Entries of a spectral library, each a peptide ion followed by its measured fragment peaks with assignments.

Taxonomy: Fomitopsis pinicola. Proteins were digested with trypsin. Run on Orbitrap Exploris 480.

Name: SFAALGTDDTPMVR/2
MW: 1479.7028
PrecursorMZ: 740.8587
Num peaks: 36
120.081 9 Imm-F
129.102 8
146.353 6
149.045 9
157.133 8
163.109 6
167.055 10
175.119 18 y1
207.113 41 a2
226.534 56
226.566 51
235.108 38 b2
274.075 5
274.120 7
299.061 38
306.145 64 b3
349.187 7 a4
359.028 16
377.181 27 b4
415.038 10
502.280 18 y4
603.328 24 y5
718.357 16 y6
833.384 14 y7
934.431 23 y8
935.473 7
937.563 7
973.440 13 y9-H2O
991.452 100 y9
1086.535 7 y10-H2O
1104.540 35 y10
1175.587 12
1246.608 10 y12
1247.642 8
1253.744 7
1373.575 8
Match probability: 0.99

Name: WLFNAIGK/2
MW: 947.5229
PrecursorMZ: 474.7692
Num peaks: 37
120.081 14 Imm-F
129.103 9 y1-H2O
130.065 14
130.087 6 y1-NH3
132.081 16
147.114 9 y1
159.092 42 Imm-W
170.060 35
172.592 5
175.119 7
185.127 5
187.087 6
199.181 11
200.143 7
204.135 20 y2
217.134 7
226.550 100
227.154 6
255.149 24
262.119 14
272.176 34 a2
283.145 7
317.219 11 y3
333.156 20 internal FNA
362.694 11
388.257 9 y4
418.248 5
446.240 6 internal LFNA
447.242 7 b3
480.258 12
502.297 6 y5
627.329 17
649.368 28 y6
724.381 17
762.453 10 y7
763.455 11
831.469 5
Match probability: 0.99